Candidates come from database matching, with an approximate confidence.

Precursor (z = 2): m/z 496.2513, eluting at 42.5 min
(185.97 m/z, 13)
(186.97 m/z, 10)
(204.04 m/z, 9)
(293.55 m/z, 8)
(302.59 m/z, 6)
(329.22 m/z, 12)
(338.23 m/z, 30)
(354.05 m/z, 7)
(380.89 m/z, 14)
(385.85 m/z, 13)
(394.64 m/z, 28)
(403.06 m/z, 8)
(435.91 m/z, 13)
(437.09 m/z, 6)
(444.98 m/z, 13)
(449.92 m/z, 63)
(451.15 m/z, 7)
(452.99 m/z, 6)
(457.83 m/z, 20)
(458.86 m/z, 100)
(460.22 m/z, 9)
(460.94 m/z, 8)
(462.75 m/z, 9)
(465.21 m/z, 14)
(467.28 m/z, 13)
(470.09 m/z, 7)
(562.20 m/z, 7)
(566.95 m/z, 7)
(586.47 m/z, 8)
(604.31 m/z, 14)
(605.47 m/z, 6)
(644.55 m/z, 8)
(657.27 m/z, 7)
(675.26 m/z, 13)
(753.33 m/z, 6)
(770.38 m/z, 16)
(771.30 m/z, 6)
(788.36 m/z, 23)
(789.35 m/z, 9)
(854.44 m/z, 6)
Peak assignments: 185.97 [y2-H2O] | 204.04 [y2] | 302.59 [b5^2] | 338.23 [b6^2] | 354.05 [b3] | 394.64 [b7^2] | 449.92 [b8-H2O^2] | 458.86 [b8^2] | 467.28 [b4] | 604.31 [b5] | 605.47 [b5+i] | 657.27 [b6-H2O] | 675.26 [b6] | 753.33 [y7] | 770.38 [b7-H2O] | 771.30 [b7-H2O+i] | 788.36 [b7] | 789.35 [b7+i] | 854.44 [y8]
Suggested sequence: HTDLHALQG [99%]
Theoretical neutral mass: 990.4883 Da | Precursor error: -0.2 ppm | Backbone bonds with an ion: 8 of 8 | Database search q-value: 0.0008 | Protein: Alcohol dehydrogenase (adh1, P00332) | Location: 47-55 | Precursor neutral mass: 990.488 Da

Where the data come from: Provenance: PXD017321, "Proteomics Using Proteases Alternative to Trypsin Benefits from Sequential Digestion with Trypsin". The specimen is from Schizosaccharomyces pombe OY26. Recorded for this sample: strain: oy26; material: whole cell lysate; extract: in-gel digest with AspN. The peptides come from proteins digested with Asp-N. The instrument in this experiment was LTQ Orbitrap Elite; ions were fragmented by CID. Fragments were measured at unit resolution, so match them within 0.5 m/z.